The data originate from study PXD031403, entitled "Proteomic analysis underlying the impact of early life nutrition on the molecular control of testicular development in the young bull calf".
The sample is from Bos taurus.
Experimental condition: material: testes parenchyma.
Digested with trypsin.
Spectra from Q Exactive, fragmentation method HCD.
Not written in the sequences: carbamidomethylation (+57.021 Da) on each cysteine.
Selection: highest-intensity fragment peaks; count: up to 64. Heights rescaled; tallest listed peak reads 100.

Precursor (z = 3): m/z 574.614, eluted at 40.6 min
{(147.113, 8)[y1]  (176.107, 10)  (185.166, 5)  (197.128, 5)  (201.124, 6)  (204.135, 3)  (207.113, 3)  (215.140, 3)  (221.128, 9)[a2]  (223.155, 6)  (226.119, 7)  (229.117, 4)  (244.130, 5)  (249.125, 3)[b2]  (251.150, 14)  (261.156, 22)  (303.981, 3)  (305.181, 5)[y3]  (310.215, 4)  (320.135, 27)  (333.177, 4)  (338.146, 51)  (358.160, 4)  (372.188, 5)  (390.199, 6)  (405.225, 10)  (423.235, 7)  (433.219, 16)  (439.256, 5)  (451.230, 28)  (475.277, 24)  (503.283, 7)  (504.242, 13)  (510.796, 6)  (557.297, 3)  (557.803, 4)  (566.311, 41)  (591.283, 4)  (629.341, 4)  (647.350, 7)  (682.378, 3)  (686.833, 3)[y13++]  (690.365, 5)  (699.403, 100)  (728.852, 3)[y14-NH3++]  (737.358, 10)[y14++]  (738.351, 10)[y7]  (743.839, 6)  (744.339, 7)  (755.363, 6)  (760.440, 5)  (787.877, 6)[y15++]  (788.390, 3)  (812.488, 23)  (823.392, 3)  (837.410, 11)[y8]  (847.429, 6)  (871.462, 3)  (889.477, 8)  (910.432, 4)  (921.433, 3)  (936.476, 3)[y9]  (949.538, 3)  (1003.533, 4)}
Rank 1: FTTNANHVVFNGDGTK [fairly confident, 90%]
PTMs: none
Chemical formula: C75H112N22O25
Calculated mass: 1720.8169 Da
Cleavages seen: 8 of 15
Source protein: WD repeat and HMG-box DNA-binding protein 1 (WDHD1, E1B7F5)
Location: 93-108
Order taken from the database: N4-H7, F10-D13, G14-T15